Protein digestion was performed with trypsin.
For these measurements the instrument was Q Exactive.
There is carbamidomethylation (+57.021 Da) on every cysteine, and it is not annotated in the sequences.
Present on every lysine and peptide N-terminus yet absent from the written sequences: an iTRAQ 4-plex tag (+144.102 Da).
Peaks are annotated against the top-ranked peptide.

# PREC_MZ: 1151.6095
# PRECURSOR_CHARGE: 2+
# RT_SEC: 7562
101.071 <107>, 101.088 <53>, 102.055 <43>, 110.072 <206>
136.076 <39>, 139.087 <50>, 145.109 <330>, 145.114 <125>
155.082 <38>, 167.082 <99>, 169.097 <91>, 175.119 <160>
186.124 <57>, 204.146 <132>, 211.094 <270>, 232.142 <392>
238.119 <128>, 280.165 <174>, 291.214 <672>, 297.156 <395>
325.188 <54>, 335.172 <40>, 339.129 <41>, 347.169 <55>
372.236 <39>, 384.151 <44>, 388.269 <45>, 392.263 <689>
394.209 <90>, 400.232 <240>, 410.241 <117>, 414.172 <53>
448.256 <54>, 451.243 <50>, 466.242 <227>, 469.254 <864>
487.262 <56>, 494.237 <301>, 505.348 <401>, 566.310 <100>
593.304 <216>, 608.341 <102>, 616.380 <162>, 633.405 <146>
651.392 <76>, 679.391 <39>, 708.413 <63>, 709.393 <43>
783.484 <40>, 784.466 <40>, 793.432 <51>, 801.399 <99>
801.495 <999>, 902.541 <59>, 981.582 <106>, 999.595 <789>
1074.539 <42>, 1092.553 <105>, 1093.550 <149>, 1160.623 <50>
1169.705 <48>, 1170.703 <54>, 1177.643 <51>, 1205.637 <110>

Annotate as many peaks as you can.
801.495,y6
469.254,b4-98
999.595,y8
392.263,y2
291.214,y1
505.348,y3
297.156,PAQ internal
232.142,b1
145.109,tag ion
400.232,b3
616.380,y4-17
633.405,y4
204.146,a1
410.241,PAQL internal
1205.637,b11-98
101.071,immonium Q
981.582,y8-18
1092.553,b10-98
608.341,PTPAQL internal
566.310,b5-98
169.097,PA internal
902.541,y7
1170.703,y10 13C
325.188,PLN internal
414.172,NNQG internal
793.432,b7-98
1169.705,y10
784.466,y6-17
783.484,y6-18
679.391,b6-98
372.236,a3

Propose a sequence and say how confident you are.
SPAS[+79.9663]PLNNQGIPTPAQLTK
Posterior probability: 99%